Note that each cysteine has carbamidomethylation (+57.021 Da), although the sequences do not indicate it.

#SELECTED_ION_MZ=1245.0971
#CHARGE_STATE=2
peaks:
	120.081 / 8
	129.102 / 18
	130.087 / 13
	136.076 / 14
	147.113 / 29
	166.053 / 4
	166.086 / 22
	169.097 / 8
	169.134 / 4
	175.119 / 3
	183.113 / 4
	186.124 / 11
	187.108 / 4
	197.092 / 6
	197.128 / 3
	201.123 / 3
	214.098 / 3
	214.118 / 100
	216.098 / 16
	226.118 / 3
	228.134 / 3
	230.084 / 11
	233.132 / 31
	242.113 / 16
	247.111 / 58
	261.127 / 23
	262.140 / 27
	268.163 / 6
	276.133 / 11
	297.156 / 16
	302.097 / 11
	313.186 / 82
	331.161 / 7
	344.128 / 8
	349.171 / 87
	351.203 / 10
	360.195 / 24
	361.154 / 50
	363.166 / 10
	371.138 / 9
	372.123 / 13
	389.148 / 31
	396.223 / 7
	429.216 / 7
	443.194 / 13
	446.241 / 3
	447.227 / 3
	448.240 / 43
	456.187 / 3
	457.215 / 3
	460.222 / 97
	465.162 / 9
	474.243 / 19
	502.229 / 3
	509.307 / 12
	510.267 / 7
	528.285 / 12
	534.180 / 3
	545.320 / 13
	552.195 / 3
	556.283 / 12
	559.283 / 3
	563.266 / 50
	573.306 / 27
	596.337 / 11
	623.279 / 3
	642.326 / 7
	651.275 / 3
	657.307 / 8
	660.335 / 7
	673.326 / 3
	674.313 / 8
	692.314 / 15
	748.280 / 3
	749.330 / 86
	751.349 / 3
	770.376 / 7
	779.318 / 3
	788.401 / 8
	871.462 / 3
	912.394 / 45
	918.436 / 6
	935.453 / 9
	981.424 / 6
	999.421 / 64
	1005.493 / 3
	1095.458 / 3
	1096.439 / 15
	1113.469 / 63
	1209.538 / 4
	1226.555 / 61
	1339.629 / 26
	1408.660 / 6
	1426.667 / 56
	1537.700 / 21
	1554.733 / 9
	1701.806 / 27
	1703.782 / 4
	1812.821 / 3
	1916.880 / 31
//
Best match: VNVM[Oxidation]ISQFQSLLNSYGEDVSDK (99%)
Modified residues: oxidation on M4
Formula: C107H169N27O39S
Calculated mass: 2488.1792 Da
Precursor neutral mass: 2488.180 Da
Marked peaks: 214.12 -> b2 | 460.22 -> b4 | 349.17 -> y3 | 749.33 -> y7 | 313.19 -> b3 | 999.42 -> y9 | 1113.47 -> y10 | 1226.56 -> y11 | 247.11 -> internal VM[Oxidation] | 1426.67 -> y13 | 563.27 -> y5 | 361.15 -> internal NVM[Oxidation] | 912.39 -> y8 | 448.24 -> y4 | 1916.88 -> y17 | 233.13 -> internal M[Oxidation]I-CO | 147.11 -> y1 | 1701.81 -> y15 | 262.14 -> y2 | 573.31 -> b5 | 1339.63 -> y12 | 360.20 -> internal VM[Oxidation]I | 261.13 -> internal M[Oxidation]I | 1537.70 -> y14-NH3 | 129.10 -> y1-H2O | 216.10 -> internal SQ | 692.31 -> y6 | 1096.44 -> y10-NH3 | 136.08 -> imm Y | 443.19 -> b4-NH3 | 130.09 -> y1-NH3 | 509.31 -> b5-CH4SO | 556.28 -> b5-NH3 | 276.13 -> internal QF | 596.34 -> b6-CH4SO | 186.12 -> a2 | 302.10 -> internal GED | 363.17 -> internal SQF | 1554.73 -> y14 | 465.16 -> internal YGED | 120.08 -> imm F | 169.10 -> internal VS-H2O | 788.40 -> b7 | 660.34 -> b6 | 396.22 -> b4-CH4SO | 331.16 -> y3-H2O | 642.33 -> b6-H2O | 981.42 -> y9-H2O | 918.44 -> b8-NH3 | 197.09 -> b2-NH3 | 1408.66 -> y13-H2O | 187.11 -> internal VS | 183.11 -> internal IS-H2O | 1209.54 -> y11-NH3 | 871.46 -> b8-CH4SO | 447.23 -> internal VM[Oxidation]IS | 228.13 -> internal LN | 1095.46 -> y10-H2O | 1812.82 -> y16-NH3 | 201.12 -> internal IS

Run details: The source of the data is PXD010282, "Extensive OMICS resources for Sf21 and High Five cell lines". Species in the dataset: Spodoptera frugiperda and Trichoplusia ni. Sample conditions: strain: Sf21; material: cells; extract: tryptic peptides, high pH reversed-phase prefractionated; method: MaxQuant Andromeda peak list, HCD FTMS. Digest: trypsin. The peak lists were processed by MaxQuant, which moves fragments of known charge to their 1+ m/z.